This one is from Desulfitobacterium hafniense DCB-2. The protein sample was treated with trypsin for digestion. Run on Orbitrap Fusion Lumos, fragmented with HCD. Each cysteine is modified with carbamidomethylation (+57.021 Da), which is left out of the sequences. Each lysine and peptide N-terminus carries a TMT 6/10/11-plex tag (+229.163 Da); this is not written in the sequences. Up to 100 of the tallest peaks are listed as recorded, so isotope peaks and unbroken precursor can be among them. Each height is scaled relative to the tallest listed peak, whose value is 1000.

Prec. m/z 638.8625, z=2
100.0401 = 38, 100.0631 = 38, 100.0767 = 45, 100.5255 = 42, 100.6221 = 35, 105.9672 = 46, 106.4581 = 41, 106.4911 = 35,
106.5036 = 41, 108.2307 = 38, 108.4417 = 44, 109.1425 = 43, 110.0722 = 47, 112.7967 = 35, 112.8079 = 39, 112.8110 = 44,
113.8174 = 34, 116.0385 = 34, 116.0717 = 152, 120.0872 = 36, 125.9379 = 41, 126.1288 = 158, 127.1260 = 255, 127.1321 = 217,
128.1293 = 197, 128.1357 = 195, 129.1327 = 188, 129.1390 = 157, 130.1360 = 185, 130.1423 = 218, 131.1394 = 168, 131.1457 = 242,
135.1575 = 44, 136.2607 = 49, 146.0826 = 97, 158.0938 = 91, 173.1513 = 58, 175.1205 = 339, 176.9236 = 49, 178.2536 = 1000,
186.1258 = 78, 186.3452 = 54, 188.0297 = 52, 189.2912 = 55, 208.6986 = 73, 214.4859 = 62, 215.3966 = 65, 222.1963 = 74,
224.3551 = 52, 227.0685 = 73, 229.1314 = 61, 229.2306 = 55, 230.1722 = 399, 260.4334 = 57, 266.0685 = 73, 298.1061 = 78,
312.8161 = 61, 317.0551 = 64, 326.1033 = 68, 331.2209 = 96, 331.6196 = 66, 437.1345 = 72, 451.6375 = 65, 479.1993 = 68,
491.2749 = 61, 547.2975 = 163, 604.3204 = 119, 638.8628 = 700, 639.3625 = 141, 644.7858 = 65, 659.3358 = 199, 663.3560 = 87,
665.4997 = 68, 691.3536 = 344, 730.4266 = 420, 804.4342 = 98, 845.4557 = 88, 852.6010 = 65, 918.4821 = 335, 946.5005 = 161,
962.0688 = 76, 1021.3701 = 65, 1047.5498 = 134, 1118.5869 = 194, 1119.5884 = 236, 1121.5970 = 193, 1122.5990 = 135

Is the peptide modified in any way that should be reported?
No modifications to list.

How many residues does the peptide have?
The peptide has 10 residues.

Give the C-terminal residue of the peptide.
That is arginine (R).

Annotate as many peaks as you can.
- 638.8628: p++
- 730.4266: y7
- 230.1722: cleaved tag
- 691.3536: b5
- 175.1205: y1
- 918.4821: b7
- 127.1260: reporter
- 131.1457: reporter
- 130.1423: reporter
- 127.1321: reporter
- 128.1293: reporter
- 128.1357: reporter
- 129.1327: reporter
- 130.1360: reporter
- 131.1394: reporter
- 547.2975: b3
- 946.5005: y9
- 126.1288: reporter
- 129.1390: reporter
- 639.3625: p++ iso1
- 604.3204: b4
- 804.4342: b6
- 331.2209: b1
- 158.0938: y1-NH3
- 845.4557: y8
- 663.3560: a5
- 229.1314: y2-NH3

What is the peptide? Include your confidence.
TTDGSINLAR (near certain)